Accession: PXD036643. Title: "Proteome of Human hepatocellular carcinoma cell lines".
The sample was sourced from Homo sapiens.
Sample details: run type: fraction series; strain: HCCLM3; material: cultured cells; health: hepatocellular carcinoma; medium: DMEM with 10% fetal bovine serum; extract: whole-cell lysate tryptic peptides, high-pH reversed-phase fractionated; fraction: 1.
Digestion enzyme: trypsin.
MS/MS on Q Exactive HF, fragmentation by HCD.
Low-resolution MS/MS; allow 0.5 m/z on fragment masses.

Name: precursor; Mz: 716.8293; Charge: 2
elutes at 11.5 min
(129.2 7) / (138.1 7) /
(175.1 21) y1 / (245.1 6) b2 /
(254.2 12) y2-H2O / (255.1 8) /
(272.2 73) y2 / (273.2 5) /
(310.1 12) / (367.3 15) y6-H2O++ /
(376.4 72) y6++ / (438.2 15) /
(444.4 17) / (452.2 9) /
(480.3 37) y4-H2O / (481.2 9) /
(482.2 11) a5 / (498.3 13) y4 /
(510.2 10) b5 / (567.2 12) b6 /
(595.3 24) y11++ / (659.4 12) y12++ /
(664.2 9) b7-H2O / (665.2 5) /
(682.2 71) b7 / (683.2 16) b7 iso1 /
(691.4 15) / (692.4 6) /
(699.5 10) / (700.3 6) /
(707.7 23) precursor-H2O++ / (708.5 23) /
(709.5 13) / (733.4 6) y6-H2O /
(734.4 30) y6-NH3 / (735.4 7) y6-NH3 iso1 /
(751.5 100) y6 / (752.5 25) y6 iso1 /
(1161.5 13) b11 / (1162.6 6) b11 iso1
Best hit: DEAGHGDPRPEPR - 99%
Modifications: none | Elemental formula: C58H89N21O22 | Precursor error: -3.5 ppm | Intensity explained: 79% | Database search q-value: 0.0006 | Protein: Serine/threonine-protein kinase TAO3 (TAOK3, Q9H2K8) | Location: 405-417 | Species: Homo sapiens